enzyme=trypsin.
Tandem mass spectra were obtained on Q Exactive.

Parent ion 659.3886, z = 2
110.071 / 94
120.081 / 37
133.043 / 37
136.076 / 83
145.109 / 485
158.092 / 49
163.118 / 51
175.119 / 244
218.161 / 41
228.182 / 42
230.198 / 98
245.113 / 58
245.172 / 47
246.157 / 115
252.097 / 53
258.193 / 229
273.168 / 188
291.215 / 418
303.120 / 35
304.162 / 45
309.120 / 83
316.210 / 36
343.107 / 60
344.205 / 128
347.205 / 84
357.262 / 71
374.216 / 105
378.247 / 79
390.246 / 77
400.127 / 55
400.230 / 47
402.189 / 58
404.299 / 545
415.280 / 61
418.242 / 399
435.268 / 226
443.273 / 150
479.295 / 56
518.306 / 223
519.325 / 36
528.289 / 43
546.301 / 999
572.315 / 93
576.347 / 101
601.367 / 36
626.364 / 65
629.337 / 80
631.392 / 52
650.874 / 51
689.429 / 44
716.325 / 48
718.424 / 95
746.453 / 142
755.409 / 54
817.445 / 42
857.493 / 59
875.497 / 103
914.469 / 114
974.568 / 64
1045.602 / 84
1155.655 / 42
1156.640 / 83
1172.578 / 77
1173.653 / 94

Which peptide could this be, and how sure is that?
(itraq4)-QAVEGLGDLK(itraq4) [fairly high, 90%]

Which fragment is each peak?
145.109 [tag ion]; 245.172 [a1]; 273.168 [b1]; 291.215 [y1]; 316.210 [a2]; 344.205 [b2]; 404.299 [y2]; 415.280 [a3]; 443.273 [b3]; 519.325 [y3]; 572.315 [b4]; 576.347 [y4]; 629.337 [b5]; 650.874 [parent-NH3++]; 689.429 [y5]; 746.453 [y6]; 857.493 [y7-H2O]; 875.497 [y7]; 914.469 [b8]; 974.568 [y8]; 1045.602 [y9]